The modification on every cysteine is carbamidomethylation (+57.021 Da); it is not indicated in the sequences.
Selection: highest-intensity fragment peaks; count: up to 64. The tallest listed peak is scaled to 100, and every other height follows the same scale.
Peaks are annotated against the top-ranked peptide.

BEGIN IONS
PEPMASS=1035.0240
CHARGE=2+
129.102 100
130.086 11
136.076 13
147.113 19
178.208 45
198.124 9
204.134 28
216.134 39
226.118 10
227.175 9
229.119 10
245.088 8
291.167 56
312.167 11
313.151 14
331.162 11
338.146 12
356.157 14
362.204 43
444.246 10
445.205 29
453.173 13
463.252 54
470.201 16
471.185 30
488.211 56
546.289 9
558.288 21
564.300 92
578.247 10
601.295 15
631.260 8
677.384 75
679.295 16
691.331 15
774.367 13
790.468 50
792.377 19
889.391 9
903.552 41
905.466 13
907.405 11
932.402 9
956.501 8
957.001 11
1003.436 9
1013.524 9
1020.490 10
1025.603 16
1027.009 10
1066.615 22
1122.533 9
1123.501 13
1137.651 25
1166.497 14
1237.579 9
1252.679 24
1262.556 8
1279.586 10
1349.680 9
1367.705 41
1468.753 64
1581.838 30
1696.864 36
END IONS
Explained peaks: [(147.11, "y(1) +K"), (204.13, "y(2) +G"), (291.17, "y(3) +S"), (362.20, "y(4) +A"), (463.25, "y(5) +T"), (564.30, "y(6) +T"), (677.38, "y(7) +L"), (790.47, "y(8) +L"), (903.55, "y(9) +L"), (1066.62, "y(10) +Y"), (1137.65, "y(11) +A"), (1252.68, "y(12) +D"), (1367.71, "y(13) +D"), (1468.75, "y(14) +T"), (1581.84, "y(15) +L"), (1696.86, "y(16) +D"), (956.50, "y(18)++ +SK"), (1166.50, "b(10)"), (129.10, "y(1)-H2O"), (130.09, "y(1)-NH3"), (546.29, "y(6)-H2O"), (198.12, "internal-SK-H2O"), (216.13, "internal-SK"), (227.18, "internal-LL"), (229.12, "internal-DL"), (313.15, "internal-SKD-H2O"), (331.16, "internal-SKD"), (444.25, "internal-SKDL"), (136.08, "immonium Y"), (957.00, "y(18)++ M+1")]
Sequence: [+42.0106]-N[+0.9840]SKDLTDDAYLLLTTASGK - confident, 99%
Formula: C89H145N21O35
Monoisotopic mass: 2068.0212 Da
Mass error: +5.9 ppm
Intensity explained: 65%
Bond coverage: 17 of 18

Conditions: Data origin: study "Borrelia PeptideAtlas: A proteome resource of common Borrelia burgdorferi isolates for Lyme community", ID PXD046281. Sample origin: Borreliella burgdorferi. Sample conditions: run type: fraction series; strain: B31-5A4; extract: total proteome, high pH reversed-phase fractionation; fraction: fraction 3.